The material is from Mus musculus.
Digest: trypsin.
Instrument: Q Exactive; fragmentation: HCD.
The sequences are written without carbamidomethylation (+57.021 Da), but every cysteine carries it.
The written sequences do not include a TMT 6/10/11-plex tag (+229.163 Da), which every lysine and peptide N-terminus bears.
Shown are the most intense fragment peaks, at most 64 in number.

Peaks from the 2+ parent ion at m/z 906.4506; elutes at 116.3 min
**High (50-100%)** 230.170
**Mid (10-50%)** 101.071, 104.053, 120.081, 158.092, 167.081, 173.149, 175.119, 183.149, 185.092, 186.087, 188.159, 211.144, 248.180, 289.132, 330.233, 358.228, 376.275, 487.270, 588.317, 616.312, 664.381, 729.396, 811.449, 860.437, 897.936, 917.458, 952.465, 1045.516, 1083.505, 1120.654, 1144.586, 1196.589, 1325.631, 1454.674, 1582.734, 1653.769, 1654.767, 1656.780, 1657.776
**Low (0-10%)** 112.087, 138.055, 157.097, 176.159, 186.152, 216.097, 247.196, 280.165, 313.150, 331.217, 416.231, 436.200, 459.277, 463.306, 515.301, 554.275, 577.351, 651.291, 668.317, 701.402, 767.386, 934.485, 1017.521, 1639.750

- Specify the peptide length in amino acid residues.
  Its length is 13 residues.

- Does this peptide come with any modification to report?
  No, none to report.

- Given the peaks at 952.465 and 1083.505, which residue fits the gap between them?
  Gap 131.040: methionine (M), residue mass 131.040.

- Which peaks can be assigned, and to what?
  y(1) +R	175.119
y(4) +TFM	554.275
y(5) +N	668.317
y(6) +V	767.386
y(8) +GQ	952.465
y(9) +M	1083.505
y(10) +L	1196.589
y(11) +E	1325.631
y(12) +E	1454.674
b(1) +Q	358.228
b(2) +E	487.270
b(3) +E	616.312
b(4) +L	729.396
b(5) +M	860.437
b(6) +G	917.458
b(7) +Q	1045.516
b(8) +V	1144.586
y(1)-NH3	158.092
y(2)-NH3	289.132
y(3)-NH3	436.200
y(5)-NH3	651.291
a(1)	330.233
a(2)	459.277
a(3)	588.317
a(4)	701.402
a(7)	1017.521
parent-NH3^2	897.936
internal GQ	186.087
internal NT	216.097
immonium Q	101.071
immonium M	104.053
immonium R-NH3	112.087
immonium F	120.081
tag ion	230.170

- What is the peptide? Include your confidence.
  QEELMGQVNTFMR
Chance of being right: 0.99